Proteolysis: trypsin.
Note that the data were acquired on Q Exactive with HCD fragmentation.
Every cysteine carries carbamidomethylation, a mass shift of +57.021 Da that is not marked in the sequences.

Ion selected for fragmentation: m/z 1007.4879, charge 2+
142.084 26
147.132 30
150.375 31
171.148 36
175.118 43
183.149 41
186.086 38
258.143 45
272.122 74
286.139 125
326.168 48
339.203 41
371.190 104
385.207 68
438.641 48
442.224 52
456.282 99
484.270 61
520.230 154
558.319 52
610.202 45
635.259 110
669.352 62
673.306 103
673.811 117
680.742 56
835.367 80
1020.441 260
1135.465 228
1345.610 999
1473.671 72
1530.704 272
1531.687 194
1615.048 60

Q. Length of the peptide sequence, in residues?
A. The peptide is 20 residues long.

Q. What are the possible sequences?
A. VVDGIGQPIDGGASLDNCAR - secure, 99%

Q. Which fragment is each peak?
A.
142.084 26 n/a
147.132 30 n/a
150.375 31 n/a
171.148 36 a2
175.118 43 y1
183.149 41 n/a
186.086 38 GQ internal
258.143 45 n/a
272.122 74 VDG internal
286.139 125 DGI internal
326.168 48 PID internal
339.203 41 QPI internal
371.190 104 b4
385.207 68 VDGI internal
438.641 48 n/a
442.224 52 n/a
456.282 99 a5
484.270 61 b5
520.230 154 y4
558.319 52 n/a
610.202 45 n/a
635.259 110 y5
669.352 62 b7
673.306 103 y13++
673.811 117 y13++ M+1
680.742 56 n/a
835.367 80 y7
1020.441 260 y10
1135.465 228 y11
1345.610 999 y13
1473.671 72 y14
1530.704 272 y15
1531.687 194 n/a
1615.048 60 n/a

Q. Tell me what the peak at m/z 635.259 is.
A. Assignment for m/z 635.259: y5, i.e. the last 5 residues (DNCAR), charge 1+.

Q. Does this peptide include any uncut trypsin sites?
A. Zero missed sites.

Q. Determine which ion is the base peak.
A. The peak at m/z 1345.610 comes from y13, that is, the last 13 residues (PIDGGASLDNCAR), charge 1+.

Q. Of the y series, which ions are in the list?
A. y1, y4, y5, y7, y10, y11, y13, y14 and y15.